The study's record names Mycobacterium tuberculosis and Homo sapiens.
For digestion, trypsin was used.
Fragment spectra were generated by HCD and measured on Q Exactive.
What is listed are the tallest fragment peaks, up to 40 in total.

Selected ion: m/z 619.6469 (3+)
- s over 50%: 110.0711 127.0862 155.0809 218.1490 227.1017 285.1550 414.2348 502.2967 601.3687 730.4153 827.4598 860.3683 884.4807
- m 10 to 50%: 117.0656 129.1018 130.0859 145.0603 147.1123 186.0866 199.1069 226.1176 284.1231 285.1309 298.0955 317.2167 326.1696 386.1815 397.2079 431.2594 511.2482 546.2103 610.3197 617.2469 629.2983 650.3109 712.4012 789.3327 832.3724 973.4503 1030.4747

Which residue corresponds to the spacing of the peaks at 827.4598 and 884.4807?
The residue mass of glycine (G) is 57.0215, which matches the gap of 57.0209.

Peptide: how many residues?
18 residues long.

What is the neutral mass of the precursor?
From (m/z − 1.00728) × 3 we get 1855.919 Da.

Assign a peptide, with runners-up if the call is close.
{"GSVTFHC(cam)ALGPEVANVAK": "99%"}

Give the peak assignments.
147.1123 [y1], 218.1490 [y2], 317.2167 [y3], 431.2594 [y4], 502.2967 [y5], 601.3687 [y6], 827.4598 [y8], 414.2348 [y8 2+], 884.4807 [y9], 145.0603 [b2], 629.2983 [b6], 789.3327 [b7], 860.3683 [b8], 973.4503 [b9], 1030.4747 [b10], 129.1018 [y1-H2O], 130.0859 [y1-NH3], 712.4012 [y7-H2O], 226.1176 [b3-H2O], 117.0656 [a2], 832.3724 [a8], 127.0862 [int GP-CO], 155.0809 [int GP], 186.0866 [int AN], 199.1069 [int PE-CO], 227.1017 [int PE], 284.1231 [int GPE], 285.1550 [int VAN], 298.0955 [int HC(cam)], 326.1696 [int PEV], 386.1815 [int TFH], 397.2079 [int LGPE], 511.2482 [int PEVAN], 546.2103 [int TFHC(cam)], 610.3197 [int PEVANV], 110.0711 [imm(H)]

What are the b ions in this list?
b2, b6, b7, b8, b9 and b10.

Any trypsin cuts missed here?
No missed sites.